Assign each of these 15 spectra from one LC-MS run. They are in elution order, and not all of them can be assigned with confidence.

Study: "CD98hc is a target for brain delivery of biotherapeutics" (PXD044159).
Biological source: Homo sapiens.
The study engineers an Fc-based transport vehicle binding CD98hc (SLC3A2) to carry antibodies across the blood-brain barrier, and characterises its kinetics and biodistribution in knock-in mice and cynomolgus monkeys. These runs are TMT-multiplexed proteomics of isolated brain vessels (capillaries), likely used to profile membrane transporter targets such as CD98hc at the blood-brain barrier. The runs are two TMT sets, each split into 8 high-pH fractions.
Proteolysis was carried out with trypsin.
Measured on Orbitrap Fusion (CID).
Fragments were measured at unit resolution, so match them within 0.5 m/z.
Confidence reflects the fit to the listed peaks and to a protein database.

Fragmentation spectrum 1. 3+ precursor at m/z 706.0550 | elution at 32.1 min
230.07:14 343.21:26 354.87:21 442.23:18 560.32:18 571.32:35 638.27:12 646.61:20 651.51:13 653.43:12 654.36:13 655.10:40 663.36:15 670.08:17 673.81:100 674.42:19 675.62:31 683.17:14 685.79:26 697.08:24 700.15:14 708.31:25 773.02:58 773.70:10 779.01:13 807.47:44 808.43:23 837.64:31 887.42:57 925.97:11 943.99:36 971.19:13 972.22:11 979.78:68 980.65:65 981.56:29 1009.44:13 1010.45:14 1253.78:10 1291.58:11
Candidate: (tmt)-LVEHVPGQPVRNPQC(cam)R picked at isotope +1
Chance of being right: 0.98
Also possible: none
Peak identities: y4+ = 560.32, y5+ = 674.42, y11++ = 655.10, y13++ = 773.02, y14++ = 837.64, y15++ = 887.42, b1+ = 343.21, b2+ = 442.23, b3+ = 571.32, b4+ = 708.31, b4++ = 354.87, b5+ = 807.47, b15++ = 971.19, y8-NH3+ = 1009.44, y11-NH3+ = 1291.58, b5+ M+1 = 808.43

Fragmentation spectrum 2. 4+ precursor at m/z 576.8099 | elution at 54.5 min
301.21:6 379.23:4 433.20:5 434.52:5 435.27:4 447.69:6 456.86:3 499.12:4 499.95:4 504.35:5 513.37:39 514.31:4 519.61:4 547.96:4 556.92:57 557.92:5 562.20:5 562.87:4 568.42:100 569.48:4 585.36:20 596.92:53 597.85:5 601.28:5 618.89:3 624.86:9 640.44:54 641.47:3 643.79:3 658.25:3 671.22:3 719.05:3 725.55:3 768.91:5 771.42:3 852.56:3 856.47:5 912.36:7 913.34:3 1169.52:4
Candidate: (tmt)-TGP(ox)P(ox)GPSGISGPP(ox)GPP(ox)GPAGK(tmt)
Chance of being right: 0.55
Also possible: (tmt)-TGPP(ox)GP(ox)SGISGPP(ox)GPP(ox)GPAGK(tmt), 0.15
The peaks do not settle the modification site.
Peak identities (top candidate): y2+ = 433.20, y3+ = 504.35, y4+ = 601.28, y4++ = 301.21, y5+ = 658.25, y6+ = 771.42, y10++ = 568.42, y11++ = 596.92, y12++ = 640.44, y14++ = 725.55, y15++ = 768.91, b5+ = 671.22, b8+ = 912.36, b9++ = 513.37, b10++ = 556.92, b11+ = 1169.52, b11++ = 585.36, b17++ = 852.56, b12-H2O++ = 624.86, b8+ M+1 = 913.34

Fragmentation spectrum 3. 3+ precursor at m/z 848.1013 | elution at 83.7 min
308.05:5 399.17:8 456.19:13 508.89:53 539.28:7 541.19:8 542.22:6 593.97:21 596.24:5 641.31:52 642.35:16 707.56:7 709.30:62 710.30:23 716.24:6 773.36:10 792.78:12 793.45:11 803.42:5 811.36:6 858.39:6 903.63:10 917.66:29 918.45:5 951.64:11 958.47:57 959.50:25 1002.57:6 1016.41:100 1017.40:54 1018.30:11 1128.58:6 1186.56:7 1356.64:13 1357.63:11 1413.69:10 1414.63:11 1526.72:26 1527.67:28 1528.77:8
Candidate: (tmt)-GPTGVP(ox)GFP(ox)GLDGIP(ox)GHP(ox)GPP(ox)GPR
Chance of being right: 0.65
Also possible: none
Peak identities: y5+ = 539.28, y6+ = 596.24, y7+ = 709.30, y10+ = 1016.41, y10++ = 508.89, y12+ = 1186.56, y12++ = 593.97, y14+ = 1414.63, y16++ = 792.78, y19++ = 951.64, b5+ = 641.31, b7+ = 811.36, b8+ = 958.47, b10+ = 1128.58, b12+ = 1356.64, b13+ = 1413.69, b14+ = 1526.72, b17++ = 917.66, b19++ = 1002.57, b5+ M+1 = 642.35, y7+ M+1 = 710.30, b8+ M+1 = 959.50, y10+ M+1 = 1017.40, b12+ M+1 = 1357.63, b14+ M+1 = 1527.67

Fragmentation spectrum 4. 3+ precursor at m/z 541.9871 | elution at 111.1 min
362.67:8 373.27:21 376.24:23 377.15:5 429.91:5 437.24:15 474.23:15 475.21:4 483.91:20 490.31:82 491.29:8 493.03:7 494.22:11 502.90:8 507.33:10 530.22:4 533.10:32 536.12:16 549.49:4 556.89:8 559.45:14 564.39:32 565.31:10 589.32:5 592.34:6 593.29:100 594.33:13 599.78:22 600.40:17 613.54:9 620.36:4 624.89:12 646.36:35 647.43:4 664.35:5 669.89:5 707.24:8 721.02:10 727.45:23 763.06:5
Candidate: VADLLQHINLMK(tmt)
Chance of being right: 0.99
Also possible: none
Peak identities: y1+ = 376.24, y2+ = 507.33, y3+ = 620.36, y6++ = 493.03, y7++ = 556.89, y8++ = 613.54, y9++ = 669.89, y10++ = 727.45, y11++ = 763.06, b9++ = 502.90, b10++ = 559.45, b11++ = 624.89, y2-NH3+ = 490.31, p-H2O+++ = 536.12, y1+ M+1 = 377.15, y2-NH3+ M+1 = 491.29

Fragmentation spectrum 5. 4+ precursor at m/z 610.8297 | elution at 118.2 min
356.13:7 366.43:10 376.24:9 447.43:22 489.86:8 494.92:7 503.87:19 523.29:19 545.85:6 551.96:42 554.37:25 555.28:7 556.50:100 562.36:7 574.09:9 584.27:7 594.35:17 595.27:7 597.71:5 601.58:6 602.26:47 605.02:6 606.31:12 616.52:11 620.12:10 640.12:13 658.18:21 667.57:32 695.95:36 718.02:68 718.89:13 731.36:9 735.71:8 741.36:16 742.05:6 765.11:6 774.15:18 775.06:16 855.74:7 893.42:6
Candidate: FAHIDGDHLTLLNVYHAFK(tmt)
Chance of being right: 0.99
Also possible: none
Peak identities: y1+ = 376.24, y2+ = 523.29, y3+ = 594.35, y4+ = 731.36, y4++ = 366.43, y10++ = 718.02, y16+++ = 695.95, b3+ = 356.13, b5+ = 584.27, b8+ = 893.42, b8++ = 447.43, b9++ = 503.87, b14++ = 774.15, b15++ = 855.74, b16+++ = 616.52, b17+++ = 640.12, b10++ or y7++ = 554.37, y15+++ or b12-H2O++ = 658.18, y9++ or b12++ = 667.57, p-H2O++++ = 606.31, y3+ M+1 = 595.27

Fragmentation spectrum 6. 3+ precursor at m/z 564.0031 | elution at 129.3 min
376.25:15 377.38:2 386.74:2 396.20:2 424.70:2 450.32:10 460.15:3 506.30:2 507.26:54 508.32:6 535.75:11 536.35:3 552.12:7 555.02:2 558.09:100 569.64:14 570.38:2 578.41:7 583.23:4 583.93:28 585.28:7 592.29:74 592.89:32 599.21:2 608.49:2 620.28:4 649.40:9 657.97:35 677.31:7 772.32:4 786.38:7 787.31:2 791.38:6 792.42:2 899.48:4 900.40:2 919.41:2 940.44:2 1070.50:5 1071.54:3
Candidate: (tmt)-EILSNINGIMK(tmt)
Chance of being right: 0.99
Also possible: none
Peak identities: y1+ = 376.25, y2+ = 507.26, y3+ = 620.28, y4+ = 677.31, y5+ = 791.38, y5++ = 396.20, b3+ = 585.28, b5+ = 786.38, b6+ = 899.48, b6++ = 450.32, b8+ = 1070.50, b8++ = 535.75, b9++ = 592.29, b10++ = 657.97, b9-H2O++ = 583.23, p-H2O+++ = 558.09, y1+ M+1 = 377.38, y2+ M+1 = 508.32, b5+ M+1 = 787.31, y5+ M+1 = 792.42, b6+ M+1 = 900.40, b8+ M+1 = 1071.54

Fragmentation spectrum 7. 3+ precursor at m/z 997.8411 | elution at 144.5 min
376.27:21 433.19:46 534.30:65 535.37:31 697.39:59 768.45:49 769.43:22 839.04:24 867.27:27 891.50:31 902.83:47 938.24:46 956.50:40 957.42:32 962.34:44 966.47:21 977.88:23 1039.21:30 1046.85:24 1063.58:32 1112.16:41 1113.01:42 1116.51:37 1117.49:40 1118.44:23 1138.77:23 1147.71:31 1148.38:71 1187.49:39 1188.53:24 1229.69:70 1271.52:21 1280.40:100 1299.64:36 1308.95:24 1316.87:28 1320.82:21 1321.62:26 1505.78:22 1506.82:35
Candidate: (tmt)-QAFTDVATGSLGQ(deam)GLGAAC(cam)GMAYTGK(tmt)
Chance of being right: 0.50
Also possible: (tmt)-QAFTDVATGSLGQGLGAAC(cam)GMAYTGK(tmt) picked at isotope +1, 0.35
A deamidated peptide is hard to tell from a heavier isotope of the unmodified one.
Peak identities (top candidate): y1+ = 376.27, y2+ = 433.19, y3+ = 534.30, y4+ = 697.39, y5+ = 768.45, y7+ = 956.50, y8+ = 1116.51, y9+ = 1187.49, b6+ = 891.50, b8+ = 1063.58, b11+ = 1320.82, b13+ = 1506.82, b15++ = 839.04, b16++ = 867.27, b17++ = 902.83, b18++ = 938.24, b20++ = 1046.85, b21++ = 1113.01, b22++ = 1148.38, b23++ = 1229.69, b24++ = 1280.40, b25-H2O++ = 1299.64, b24-H2O++ or b24-NH3++ = 1271.52, b25++ or y25-H2O++ = 1308.95, y3+ M+1 = 535.37, y5+ M+1 = 769.43, y9+ M+1 = 1188.53

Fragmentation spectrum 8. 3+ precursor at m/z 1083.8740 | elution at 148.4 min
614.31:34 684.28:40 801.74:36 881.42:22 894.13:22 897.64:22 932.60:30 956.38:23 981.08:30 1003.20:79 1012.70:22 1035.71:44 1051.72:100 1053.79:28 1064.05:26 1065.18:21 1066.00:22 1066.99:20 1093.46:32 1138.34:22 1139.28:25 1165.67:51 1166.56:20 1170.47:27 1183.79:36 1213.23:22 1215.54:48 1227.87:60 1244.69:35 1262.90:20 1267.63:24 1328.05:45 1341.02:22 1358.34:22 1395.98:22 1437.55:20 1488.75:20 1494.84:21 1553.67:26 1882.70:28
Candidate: (tmt)-NWISQLQMHAYC(cam)ENPDIVLC(cam)GNK(tmt) picked at isotope +1
Chance of being right: 0.85
Also possible: none
Peak identities: y9+ = 1244.69, b9++ = 684.28, b11++ = 801.74, b12++ = 881.42, b14++ = 1003.20, b15++ = 1051.72, b17++ = 1165.67, b18++ = 1215.54, b22++ = 1437.55, y14-H2O++ = 932.60, b19-H2O++ = 1262.90

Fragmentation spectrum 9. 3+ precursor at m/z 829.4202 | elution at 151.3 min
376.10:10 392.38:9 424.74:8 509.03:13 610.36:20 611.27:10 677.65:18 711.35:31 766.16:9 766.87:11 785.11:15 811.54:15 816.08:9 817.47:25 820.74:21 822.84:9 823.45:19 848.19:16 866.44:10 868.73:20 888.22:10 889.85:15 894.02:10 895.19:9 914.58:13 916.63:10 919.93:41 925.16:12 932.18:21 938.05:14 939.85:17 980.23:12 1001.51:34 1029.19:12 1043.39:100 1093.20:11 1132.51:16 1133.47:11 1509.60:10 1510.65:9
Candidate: (tmt)-SLPEETMDFMVQHTSFK(tmt) picked at isotope +1
Chance of being right: 0.75
Also possible: (tmt)-SLPEETMDFMVQ(deam)HTSFK(tmt), 0.10
A deamidated peptide is hard to tell from a heavier isotope of the unmodified one.
Peak identities (top candidate): y1+ = 376.10, y3+ = 610.36, y4+ = 711.35, y5++ = 424.74, y9++ = 677.65, y14++ = 980.23, b8+ = 1132.51, b11+ = 1509.60, b13++ = 888.22, y3+ M+1 = 611.27, b8+ M+1 = 1133.47, b11+ M+1 = 1510.65

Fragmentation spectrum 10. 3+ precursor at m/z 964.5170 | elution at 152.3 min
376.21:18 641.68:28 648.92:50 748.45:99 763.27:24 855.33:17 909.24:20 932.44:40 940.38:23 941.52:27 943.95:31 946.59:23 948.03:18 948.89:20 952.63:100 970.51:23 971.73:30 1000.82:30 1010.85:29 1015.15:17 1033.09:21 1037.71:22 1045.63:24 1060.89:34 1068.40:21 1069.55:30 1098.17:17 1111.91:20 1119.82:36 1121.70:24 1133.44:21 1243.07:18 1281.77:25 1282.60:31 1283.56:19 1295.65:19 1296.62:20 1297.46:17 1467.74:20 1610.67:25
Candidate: (tmt)-ASENPVLQ(deam)NIQADPTIVC(cam)TSFK(tmt)
Chance of being right: 0.35
Also possible: (tmt)-ASEN(deam)PVLQNIQADPTIVC(cam)TSFK(tmt), 0.30; (tmt)-ASENPVLQN(deam)IQADPTIVC(cam)TSFK(tmt), 0.10
The peaks do not settle the modification site.
Peak identities (top candidate): y1+ = 376.21, y6+ = 970.51, y9+ = 1281.77, y9++ = 641.68, y11+ = 1467.74, y13++ = 855.33, y16++ = 1033.09, b7+ = 940.38, b8+ = 1069.55, b10+ = 1296.62, b10++ = 648.92, b12++ = 748.45, b13+ = 1610.67, b17++ = 1010.85, b16-H2O++ = 952.63, b10+ M+1 = 1297.46

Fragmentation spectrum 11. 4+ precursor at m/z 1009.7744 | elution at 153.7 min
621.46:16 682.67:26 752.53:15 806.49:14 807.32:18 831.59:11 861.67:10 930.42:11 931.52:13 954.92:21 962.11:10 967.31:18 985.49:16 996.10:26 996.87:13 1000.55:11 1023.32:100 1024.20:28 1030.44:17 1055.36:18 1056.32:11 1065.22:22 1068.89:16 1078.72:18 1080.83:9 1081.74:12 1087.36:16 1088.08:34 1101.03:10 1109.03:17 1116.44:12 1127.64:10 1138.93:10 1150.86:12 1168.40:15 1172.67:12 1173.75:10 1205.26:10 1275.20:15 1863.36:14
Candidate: (tmt)-NYVTVMQNNPLTSGLEPSPPQC(cam)DYIRPSLTGK(tmt) picked at isotope +1
Chance of being right: 0.85
Also possible: none
Peak identities: y6+ = 831.59, y16++ = 1023.32, y16+++ = 682.67, y19++ = 1172.67, b5+ = 806.49, b11++ = 752.53, b16++ = 996.10, y17-H2O++ = 1078.72, b19-H2O++ = 1127.64

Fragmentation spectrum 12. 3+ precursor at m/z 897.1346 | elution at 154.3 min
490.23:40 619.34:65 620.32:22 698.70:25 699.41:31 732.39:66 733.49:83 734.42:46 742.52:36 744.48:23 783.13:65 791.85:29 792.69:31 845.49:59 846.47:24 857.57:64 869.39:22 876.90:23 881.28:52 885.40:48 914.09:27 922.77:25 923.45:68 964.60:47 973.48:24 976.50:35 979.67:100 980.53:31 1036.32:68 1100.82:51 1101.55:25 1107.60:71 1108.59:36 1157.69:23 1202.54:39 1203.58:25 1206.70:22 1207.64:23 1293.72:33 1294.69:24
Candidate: (tmt)-QTWTVQNN(deam)GHSVMMLLENK(tmt)
Chance of being right: 0.80
Also possible: (tmt)-Q(deam)TWTVQNNGHSVMMLLENK(tmt), 0.10; (tmt)-QTWTVQN(deam)NGHSVMMLLENK(tmt), 0.05
The peaks do not settle the modification site.
Peak identities (top candidate): y2+ = 490.23, y3+ = 619.34, y4+ = 732.39, y5+ = 845.49, y6+ = 976.50, y7+ = 1107.60, y8+ = 1206.70, y9+ = 1293.72, y11++ = 744.48, b6+ = 973.48, b8+ = 1202.54, b10++ = 698.70, b11++ = 742.52, b12++ = 791.85, b13++ = 857.57, b15++ = 979.67, b16++ = 1036.32, b17++ = 1100.82, b11-H2O++ = 733.49, b14-H2O++ or y14-H2O++ = 914.09, b14++ or y14++ = 922.77, b18++ or y18-H2O++ = 1157.69, y3+ M+1 = 620.32, y5+ M+1 = 846.47, y7+ M+1 = 1108.59, b8+ M+1 = 1203.58, y9+ M+1 = 1294.69

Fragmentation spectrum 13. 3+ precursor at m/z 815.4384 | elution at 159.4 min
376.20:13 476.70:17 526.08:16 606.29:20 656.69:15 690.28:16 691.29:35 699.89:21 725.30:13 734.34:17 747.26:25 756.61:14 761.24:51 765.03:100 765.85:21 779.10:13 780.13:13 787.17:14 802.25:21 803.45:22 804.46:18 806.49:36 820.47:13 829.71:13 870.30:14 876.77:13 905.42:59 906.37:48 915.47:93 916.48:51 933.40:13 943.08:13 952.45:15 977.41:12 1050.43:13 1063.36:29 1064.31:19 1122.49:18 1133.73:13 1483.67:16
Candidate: (tmt)-SIEDLQPPSALSAPFTNSLAR picked at isotope +1
Chance of being right: 0.55
Also possible: none
Peak identities: y8+ = 905.42, y10+ = 1063.36, y15++ = 765.03, y18++ = 943.08, b5+ = 787.17, b6+ = 915.47, b11++ = 691.29, b12++ = 734.34, b12-H2O++ = 725.30, b13-H2O++ = 761.24, b6+ M+1 = 916.48

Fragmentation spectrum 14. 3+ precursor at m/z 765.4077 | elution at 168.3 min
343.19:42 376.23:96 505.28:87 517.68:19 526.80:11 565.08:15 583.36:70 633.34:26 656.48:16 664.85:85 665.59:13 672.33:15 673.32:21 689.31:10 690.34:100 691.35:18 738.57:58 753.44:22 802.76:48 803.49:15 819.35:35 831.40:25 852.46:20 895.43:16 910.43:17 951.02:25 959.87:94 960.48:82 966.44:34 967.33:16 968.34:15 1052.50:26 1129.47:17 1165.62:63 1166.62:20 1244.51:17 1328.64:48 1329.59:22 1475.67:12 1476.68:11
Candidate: (tmt)-LW(ox)SGYSLLYFEGQEK(tmt)
Chance of being right: 0.70
Also possible: none
Peak identities: y1+ = 376.23, y2+ = 505.28, y3+ = 633.34, y4+ = 690.34, y5+ = 819.35, y6+ = 966.44, y7+ = 1129.47, y7++ = 565.08, y11++ = 803.49, b1+ = 343.19, b4+ = 689.31, b5+ = 852.46, b7+ = 1052.50, b7++ = 526.80, b8+ = 1165.62, b8++ = 583.36, b9+ = 1328.64, b9++ = 664.85, b10+ = 1475.67, b10++ = 738.57, b11++ = 802.76, b12++ = 831.40, b13++ = 895.43, b14++ = 959.87, y4-NH3+ = 673.32, b7-H2O++ = 517.68, b14-H2O++ = 951.02, y4-H2O+ or b4-NH3+ = 672.33, y4+ M+1 = 691.35, y6+ M+1 = 967.33, b8+ M+1 = 1166.62, b9+ M+1 = 1329.59, b10+ M+1 = 1476.68

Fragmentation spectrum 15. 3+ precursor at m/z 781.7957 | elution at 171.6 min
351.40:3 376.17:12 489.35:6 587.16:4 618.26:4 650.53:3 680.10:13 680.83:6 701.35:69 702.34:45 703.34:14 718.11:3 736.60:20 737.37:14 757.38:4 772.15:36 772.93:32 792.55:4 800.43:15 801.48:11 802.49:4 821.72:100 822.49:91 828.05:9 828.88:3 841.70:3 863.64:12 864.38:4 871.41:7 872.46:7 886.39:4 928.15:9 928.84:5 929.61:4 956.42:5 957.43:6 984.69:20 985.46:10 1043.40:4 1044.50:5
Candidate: (tmt)-VSVQLEASPAFLAVPVEK(tmt) picked at isotope +1
Chance of being right: 0.75
Also possible: (tmt)-VSVQ(deam)LEASPAFLAVPVEK(tmt), 0.15
A deamidated peptide is hard to tell from a heavier isotope of the unmodified one.
Peak identities (top candidate): y1+ = 376.17, y4+ = 701.35, y5+ = 800.43, y6+ = 871.41, y7+ = 984.69, y10++ = 650.53, b7+ = 956.42, b8+ = 1043.40, b11++ = 680.10, b12++ = 736.60, b13++ = 772.15, b14++ = 821.72